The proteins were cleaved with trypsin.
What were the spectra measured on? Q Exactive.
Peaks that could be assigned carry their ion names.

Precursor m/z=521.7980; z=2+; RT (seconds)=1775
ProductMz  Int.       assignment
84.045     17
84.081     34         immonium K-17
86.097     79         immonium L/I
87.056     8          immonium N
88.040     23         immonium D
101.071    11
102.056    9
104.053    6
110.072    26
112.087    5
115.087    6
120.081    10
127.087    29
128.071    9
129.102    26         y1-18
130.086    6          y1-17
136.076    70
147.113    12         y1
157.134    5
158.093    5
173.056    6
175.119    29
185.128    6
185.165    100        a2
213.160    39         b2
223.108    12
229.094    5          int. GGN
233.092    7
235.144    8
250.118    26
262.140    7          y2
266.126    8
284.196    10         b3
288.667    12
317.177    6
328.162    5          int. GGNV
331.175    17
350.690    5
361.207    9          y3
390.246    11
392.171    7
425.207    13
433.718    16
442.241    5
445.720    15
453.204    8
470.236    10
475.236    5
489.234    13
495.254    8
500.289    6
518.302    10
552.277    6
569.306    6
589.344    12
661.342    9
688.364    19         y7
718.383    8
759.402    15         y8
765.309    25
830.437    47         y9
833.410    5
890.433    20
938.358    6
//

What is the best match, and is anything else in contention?
VIAAGGNVVDK
Probability correct: 0.99

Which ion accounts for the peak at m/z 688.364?
The signal at m/z 688.364 corresponds to y7, namely the last 7 residues (GGNVVDK), charge 1+.

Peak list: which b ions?
b2 and b3.